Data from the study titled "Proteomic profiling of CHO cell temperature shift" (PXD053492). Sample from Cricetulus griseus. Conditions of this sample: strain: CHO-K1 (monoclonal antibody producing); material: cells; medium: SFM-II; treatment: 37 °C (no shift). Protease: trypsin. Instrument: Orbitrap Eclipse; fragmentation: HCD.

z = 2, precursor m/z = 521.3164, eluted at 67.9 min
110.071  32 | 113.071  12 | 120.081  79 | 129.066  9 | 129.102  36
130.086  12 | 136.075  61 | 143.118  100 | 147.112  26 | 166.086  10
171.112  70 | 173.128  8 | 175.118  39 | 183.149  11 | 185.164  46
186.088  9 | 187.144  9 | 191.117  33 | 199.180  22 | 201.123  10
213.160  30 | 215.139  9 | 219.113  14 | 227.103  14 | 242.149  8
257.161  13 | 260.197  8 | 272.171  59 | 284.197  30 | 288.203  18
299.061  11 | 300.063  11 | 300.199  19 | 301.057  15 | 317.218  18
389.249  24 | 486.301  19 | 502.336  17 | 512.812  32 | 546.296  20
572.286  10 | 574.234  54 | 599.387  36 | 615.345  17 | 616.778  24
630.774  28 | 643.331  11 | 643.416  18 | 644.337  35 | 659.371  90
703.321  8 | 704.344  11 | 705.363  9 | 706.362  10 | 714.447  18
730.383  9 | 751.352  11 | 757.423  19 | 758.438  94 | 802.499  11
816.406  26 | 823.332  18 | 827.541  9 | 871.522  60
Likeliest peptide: AVIVLNDGIK (99%)
Modifications: none
Formula: C47H84N12O14
Precursor mass error: -4.6 ppm
Cleavages seen: 6 of 9
Ion assignments: 129.10 [y(1)-H2O], 130.09 [y(1)-NH3], 143.12 [a(2)], 147.11 [y(1)], 171.11 [b(2)], 260.20 [y(2)], 284.20 [b(3)], 317.22 [y(3)], 659.37 [y(6)], 758.44 [y(7)], 871.52 [y(8)]